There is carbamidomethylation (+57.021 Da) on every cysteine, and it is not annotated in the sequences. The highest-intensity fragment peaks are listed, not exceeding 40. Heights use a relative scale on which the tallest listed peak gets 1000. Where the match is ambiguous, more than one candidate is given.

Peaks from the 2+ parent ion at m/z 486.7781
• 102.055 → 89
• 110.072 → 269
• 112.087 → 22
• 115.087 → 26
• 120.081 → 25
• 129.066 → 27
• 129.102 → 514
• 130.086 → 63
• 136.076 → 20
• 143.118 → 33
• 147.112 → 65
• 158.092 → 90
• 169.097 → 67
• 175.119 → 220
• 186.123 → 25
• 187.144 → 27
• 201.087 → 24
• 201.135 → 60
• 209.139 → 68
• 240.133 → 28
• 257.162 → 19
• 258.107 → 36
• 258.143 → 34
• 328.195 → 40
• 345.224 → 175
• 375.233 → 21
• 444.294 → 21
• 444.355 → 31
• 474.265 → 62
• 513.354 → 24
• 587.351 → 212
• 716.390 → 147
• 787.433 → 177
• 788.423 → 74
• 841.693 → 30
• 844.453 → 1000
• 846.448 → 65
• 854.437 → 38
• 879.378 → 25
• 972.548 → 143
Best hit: KGAELEGLR
Chance of being right: 0.99
Modifications: none
Explained intensity: 63%
Bonds covered: 7 of 8
Precursor neutral mass: 971.542 Da
Annotation:
102.055	imm(E)
112.087	imm(R-NH3)
129.066	int(GA)
158.092	y1-NH3
169.097	b2-NH3
175.119	y1
186.123	b2
201.087	int(AE)
240.133	b3-NH3
257.162	b3
258.107	int(GAE)
328.195	y3-NH3
345.224	y3
474.265	y4
587.351	y5
716.390	y6
787.433	y7
844.453	y8
972.548	precursor

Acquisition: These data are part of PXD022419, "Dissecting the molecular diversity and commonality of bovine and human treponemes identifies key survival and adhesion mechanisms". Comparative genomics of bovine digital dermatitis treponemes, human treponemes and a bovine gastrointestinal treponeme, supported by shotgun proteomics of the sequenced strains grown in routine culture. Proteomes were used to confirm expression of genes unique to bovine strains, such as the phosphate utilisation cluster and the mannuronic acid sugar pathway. The sample: material: cell pellet. The digesting enzyme was trypsin. What were the spectra measured on? Q Exactive.